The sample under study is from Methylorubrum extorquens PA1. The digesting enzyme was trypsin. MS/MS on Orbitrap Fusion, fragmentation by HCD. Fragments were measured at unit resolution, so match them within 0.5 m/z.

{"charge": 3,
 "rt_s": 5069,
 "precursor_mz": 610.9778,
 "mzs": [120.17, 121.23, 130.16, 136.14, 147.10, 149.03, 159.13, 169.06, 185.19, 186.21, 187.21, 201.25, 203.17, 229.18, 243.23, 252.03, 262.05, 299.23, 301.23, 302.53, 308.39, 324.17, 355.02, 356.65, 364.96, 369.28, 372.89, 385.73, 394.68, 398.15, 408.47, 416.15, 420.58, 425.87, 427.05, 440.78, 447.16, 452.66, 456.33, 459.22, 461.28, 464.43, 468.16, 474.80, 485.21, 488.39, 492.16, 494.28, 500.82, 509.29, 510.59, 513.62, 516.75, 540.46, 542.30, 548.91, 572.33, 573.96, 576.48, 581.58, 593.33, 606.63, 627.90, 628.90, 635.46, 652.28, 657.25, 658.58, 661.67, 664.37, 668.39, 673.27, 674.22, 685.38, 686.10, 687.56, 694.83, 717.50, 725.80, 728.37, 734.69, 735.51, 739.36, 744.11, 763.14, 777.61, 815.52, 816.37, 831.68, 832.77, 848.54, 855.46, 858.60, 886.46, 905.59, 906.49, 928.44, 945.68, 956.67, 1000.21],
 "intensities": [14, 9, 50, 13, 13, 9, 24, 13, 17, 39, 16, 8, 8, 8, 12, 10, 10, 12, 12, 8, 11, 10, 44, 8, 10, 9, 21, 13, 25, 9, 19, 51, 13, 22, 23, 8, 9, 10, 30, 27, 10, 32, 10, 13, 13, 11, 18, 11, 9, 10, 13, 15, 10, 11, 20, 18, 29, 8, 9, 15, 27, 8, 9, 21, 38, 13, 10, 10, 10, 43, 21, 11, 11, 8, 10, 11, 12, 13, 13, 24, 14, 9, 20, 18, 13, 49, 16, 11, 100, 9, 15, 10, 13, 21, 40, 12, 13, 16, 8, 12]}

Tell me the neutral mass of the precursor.
Using (m/z − 1.00728) × 3, the mass is 1829.912 Da.

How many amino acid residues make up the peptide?
16 residues long.

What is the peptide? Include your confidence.
FAHADWSANPVFDLIK
Estimated probability: 0.99

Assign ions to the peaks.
{"y1 +K": 147.10, "y4 +DLI": 488.39, "y5 +F": 635.46, "y7 +PV": 831.68, "y8 +N": 945.68, "b5": 542.30, "b6 +W": 728.37, "b6 2+": 364.96, "b8 +SA": 886.46, "b9 2+ +N": 500.82, "y1-NH3": 130.16, "y2-NH3": 243.23, "y6-NH3": 717.50, "y8-H2O 2+": 464.43, "b2-H2O": 201.25, "b14-H2O 2+": 777.61, "imm. F": 120.17, "imm. W": 159.13, "y7 13C": 832.77}

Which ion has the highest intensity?
That's y7 at m/z 831.68, in other words the last 7 residues (PVFDLIK), charge 1+.

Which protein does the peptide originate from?
Poly(3-hydroxyalkanoate) polymerase (phaC, P52070), residues 119 to 134 (other genes whose proteins hold it: 1).

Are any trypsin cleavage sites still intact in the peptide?
None present.

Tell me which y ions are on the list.
y1, y4, y5, y7 and y8.